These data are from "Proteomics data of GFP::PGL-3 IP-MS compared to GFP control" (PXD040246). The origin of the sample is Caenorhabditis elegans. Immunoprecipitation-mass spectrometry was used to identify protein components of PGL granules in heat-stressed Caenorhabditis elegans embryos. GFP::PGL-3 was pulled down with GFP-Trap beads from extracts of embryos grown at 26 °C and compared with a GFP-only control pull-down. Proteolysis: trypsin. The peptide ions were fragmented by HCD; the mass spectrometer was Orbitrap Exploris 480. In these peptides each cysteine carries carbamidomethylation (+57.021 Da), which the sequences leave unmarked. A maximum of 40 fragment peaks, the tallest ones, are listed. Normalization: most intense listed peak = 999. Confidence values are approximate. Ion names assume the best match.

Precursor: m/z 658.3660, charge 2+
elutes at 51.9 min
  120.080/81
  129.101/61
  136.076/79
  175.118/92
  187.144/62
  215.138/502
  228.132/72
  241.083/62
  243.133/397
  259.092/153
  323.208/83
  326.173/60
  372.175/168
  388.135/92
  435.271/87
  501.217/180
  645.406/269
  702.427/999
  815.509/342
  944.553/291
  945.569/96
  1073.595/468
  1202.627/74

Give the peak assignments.
175.118,y1 +R
435.271,y3 +FI
645.406,y5 +PI
323.208,y5²⁺
702.427,y6 +G
815.509,y7 +I
944.553,y8 +E
1073.595,y9 +E
1202.627,y10 +E
243.133,b2 +LE
372.175,b3 +E
501.217,b4 +E
215.138,a2
241.083,int EE-H2O
259.092,int EE
388.135,int EEE
120.080,imm. F

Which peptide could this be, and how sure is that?
1) LEEEIGPIFIR - secure